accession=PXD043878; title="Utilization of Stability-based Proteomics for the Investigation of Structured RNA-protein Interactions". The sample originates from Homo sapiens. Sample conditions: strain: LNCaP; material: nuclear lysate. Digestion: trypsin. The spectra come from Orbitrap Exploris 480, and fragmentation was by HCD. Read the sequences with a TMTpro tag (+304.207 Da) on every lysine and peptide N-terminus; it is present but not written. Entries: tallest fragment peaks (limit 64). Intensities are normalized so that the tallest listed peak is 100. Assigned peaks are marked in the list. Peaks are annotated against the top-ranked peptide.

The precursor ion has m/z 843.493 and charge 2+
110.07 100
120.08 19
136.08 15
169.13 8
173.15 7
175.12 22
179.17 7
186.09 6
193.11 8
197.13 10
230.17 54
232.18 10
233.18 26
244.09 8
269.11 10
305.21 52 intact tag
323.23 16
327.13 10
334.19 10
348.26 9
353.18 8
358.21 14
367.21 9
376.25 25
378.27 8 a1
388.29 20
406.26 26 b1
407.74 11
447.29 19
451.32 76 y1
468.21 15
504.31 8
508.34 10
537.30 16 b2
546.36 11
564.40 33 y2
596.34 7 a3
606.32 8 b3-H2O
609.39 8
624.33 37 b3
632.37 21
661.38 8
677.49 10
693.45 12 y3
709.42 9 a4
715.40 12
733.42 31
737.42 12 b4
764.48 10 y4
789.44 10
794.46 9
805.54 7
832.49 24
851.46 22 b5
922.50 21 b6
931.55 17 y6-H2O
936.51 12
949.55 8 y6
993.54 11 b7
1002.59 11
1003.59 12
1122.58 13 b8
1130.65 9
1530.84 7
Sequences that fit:
#1 TMSINAAELK, probability 99%
Mods: only the fixed ones; Molecular formula: C61[13C]14H130N14[15N]4O22S; Intensity explained: 36%; Backbone bonds with an ion: 9 of 9; Source protein: Protein virilizer homolog (VIRMA, Q69YN4); Location: 1430-1439; Species: Homo sapiens; Neutral mass: 1684.971 Da